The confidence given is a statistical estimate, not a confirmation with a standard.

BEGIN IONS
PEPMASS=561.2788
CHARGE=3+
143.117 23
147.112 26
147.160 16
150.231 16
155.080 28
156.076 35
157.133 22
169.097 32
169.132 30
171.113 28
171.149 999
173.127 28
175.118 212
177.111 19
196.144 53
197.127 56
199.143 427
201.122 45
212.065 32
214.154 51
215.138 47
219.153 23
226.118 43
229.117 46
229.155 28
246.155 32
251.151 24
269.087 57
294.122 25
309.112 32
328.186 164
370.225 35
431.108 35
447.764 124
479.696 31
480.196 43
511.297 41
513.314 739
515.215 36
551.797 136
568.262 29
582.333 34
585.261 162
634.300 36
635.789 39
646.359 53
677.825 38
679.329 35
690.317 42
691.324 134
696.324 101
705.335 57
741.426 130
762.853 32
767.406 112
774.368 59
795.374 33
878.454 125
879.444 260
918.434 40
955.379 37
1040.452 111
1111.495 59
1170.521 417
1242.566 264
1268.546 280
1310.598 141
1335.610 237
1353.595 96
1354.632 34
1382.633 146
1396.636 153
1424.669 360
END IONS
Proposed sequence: no confident match
Precursor neutral mass: 1680.815 Da

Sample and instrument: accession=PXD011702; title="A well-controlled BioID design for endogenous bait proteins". Source species: Homo sapiens. Experimental condition: strain: HCT116; material: cells; treatment: doxorubicin and biotin; dose: doxorubicin 1 µM; biotin 50 µM; time: 24 h; medium: McCoy's 5A with dialyzed FBS; extract: streptavidin enrichment of biotinylated proteins. Cleaved with trypsin. Which instrument? Q Exactive. Charge deconvolution was applied to those fragments whose charge was readable.